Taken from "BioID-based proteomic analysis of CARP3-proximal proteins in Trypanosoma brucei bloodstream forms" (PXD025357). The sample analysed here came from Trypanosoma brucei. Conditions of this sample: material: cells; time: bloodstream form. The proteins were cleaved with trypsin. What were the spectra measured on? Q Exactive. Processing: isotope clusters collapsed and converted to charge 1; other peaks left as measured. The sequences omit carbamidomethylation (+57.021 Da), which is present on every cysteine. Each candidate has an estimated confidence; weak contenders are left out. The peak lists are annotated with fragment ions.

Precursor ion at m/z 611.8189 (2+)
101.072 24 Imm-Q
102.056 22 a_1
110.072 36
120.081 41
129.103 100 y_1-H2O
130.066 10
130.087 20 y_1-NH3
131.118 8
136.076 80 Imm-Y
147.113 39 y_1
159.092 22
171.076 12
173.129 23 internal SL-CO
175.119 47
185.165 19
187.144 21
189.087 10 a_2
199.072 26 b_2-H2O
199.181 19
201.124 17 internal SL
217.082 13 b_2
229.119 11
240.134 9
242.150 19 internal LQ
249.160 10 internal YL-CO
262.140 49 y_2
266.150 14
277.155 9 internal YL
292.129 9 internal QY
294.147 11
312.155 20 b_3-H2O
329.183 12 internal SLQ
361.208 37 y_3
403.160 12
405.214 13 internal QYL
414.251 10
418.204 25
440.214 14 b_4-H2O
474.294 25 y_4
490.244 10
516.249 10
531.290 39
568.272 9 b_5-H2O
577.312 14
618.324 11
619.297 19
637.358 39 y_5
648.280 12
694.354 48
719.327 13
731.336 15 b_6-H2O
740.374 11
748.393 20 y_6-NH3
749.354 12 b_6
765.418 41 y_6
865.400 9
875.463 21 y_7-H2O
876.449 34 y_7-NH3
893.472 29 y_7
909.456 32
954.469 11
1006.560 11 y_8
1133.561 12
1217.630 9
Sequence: ESLQQYLVDK - almost certain, 99%
Molecular formula: C54H87N13O19
Bond coverage: 8 of 9
From protein: Nucleolar protein 56 (Tb08.10J17.600, Q580Z5)
Protein positions: 289-298
Organism: Trypanosoma brucei
Residues whose order the peaks leave open: E1-S2